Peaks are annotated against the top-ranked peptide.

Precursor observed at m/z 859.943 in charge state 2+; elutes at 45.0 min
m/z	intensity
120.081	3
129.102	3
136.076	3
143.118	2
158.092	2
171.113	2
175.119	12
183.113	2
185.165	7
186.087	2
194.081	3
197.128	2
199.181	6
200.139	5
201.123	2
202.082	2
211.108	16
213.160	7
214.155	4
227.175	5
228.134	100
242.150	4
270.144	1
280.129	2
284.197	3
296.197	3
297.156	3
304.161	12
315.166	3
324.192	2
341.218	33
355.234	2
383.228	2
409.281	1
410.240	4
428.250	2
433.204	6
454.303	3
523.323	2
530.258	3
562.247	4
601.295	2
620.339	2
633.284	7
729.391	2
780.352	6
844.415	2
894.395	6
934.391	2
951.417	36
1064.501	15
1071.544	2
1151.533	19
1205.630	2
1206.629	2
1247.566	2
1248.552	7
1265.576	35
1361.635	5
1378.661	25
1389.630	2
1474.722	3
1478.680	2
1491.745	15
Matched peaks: 175.119 y1, 304.161 y2, 433.204 y3, 562.247 y4, 633.284 y5, 780.352 y6, 894.395 y7, 951.417 y8, 1064.501 y9, 1151.533 y10, 1265.576 y11, 1378.661 y12, 1491.745 y13, 228.134 b2, 341.218 b3, 454.303 b4, 158.092 y1-17, 934.391 y8-17, 1247.566 y11-18, 1248.552 y11-17, 1361.635 y12-17, 1474.722 y13-17, 211.108 b2-17, 324.192 b3-17, 200.139 a2, 143.118 int(LG-28), 171.113 int(LG), 183.113 int(SL-18), 199.181 int(IL-28), 201.123 int(SL), 202.082 int(NS), 214.155 int(QI-28), 227.175 int(IL), 242.150 int(QI), 297.156 int(LNS-18), 315.166 int(LNS), 355.234 int(QIL), 428.250 int(ILNS), 120.081 Imm-F
Peptide call: VQILNSLGNFAEEER
How sure: firm, 99%
Runners-up: n/a
Matched intensity: 86%
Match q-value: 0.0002
Neutral mass: 1717.871 Da

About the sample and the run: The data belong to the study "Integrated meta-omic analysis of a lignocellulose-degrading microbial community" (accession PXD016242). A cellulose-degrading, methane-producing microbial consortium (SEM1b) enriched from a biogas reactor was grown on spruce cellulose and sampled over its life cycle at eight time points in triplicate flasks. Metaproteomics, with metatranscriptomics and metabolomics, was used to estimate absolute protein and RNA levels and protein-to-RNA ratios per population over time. Cells separated from substrate by centrifugation, bead-beating lysis, SDS-PAGE with each lane cut into 16 slices, in-gel trypsin digestion, C18 desalting; nanoLC-MS/MS on Q Exactive, 90 min gradient, data-dependent top-10, label-free quantification. Sample details: organism: SEM1b microbial consortium (Ruminiclostridium thermocellum, Coprothermobacter proteolyticus, Methanothermobacter thermautotrophicus and others); material: cells from culture; medium: spruce cellulose medium; time: 23 h. Digestion: trypsin. Measured on Q Exactive (HCD).